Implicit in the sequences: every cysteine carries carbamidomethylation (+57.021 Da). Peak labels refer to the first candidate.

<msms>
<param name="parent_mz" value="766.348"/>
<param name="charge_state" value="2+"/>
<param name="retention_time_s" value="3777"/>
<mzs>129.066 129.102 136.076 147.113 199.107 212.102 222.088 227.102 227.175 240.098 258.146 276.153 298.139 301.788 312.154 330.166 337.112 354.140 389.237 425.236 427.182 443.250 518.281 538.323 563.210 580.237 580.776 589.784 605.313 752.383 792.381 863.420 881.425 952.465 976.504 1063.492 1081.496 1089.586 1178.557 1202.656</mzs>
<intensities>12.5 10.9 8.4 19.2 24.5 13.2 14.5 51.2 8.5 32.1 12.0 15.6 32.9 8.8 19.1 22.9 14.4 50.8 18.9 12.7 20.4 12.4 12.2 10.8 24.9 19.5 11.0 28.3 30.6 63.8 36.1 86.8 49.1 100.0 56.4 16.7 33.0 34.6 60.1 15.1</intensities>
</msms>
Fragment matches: 147.113 y1 +K, 276.153 y2 +E, 389.237 y3 +L, 518.281 y4 +E, 605.313 y5 +S, 752.383 y6 +F, 881.425 y7 +E, 952.465 y8 +A, 1081.496 y9 +E, 1178.557 y10 +P, 589.784 y10++, 240.098 b2 +(pyro)-QQ, 354.140 b3 +N, 580.237 b5 +PE, 129.102 y1-H2O, 258.146 y2-H2O, 863.420 y7-H2O, 1063.492 y9-H2O, 580.776 y10-H2O++, 222.088 b2-H2O, 337.112 b3-NH3, 563.210 b5-NH3, 212.102 a2, 199.107 internal PE-CO, 227.102 internal PE, 298.139 internal PEA, 427.182 internal PEAE
Hits: {"(pyro)-QQNPEAEFSELEK": "99%"}
Mods: cyclisation to pyroglutamate on the N-terminus | Theoretical neutral mass: 1530.6838 Da | Intensity explained: 77% | Residues the ladder does not order: Q1-Q2
Probably co-isolated: ESIILIASENVTSR, 2+, precursor 766.42. Ions: 330.166 b3, 443.250 b4, 792.381 y7, 976.504 y9, 1089.586 y10

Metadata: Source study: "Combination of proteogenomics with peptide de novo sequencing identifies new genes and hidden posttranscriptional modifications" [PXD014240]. Source species: Sordaria macrospora. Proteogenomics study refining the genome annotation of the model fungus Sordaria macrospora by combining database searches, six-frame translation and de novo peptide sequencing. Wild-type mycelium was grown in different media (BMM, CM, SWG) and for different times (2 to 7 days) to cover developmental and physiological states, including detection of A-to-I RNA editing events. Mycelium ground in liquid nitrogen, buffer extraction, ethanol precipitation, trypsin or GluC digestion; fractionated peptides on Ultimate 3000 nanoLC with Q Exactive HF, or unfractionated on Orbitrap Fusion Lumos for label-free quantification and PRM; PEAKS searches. Experimental condition: strain: R19027 (wild type); genotype: wild type; genome: PRJNA391581; material: mycelium; time: 7 days; medium: BMM liquid medium; method: trypsin digestion, pH 8. Digested with trypsin.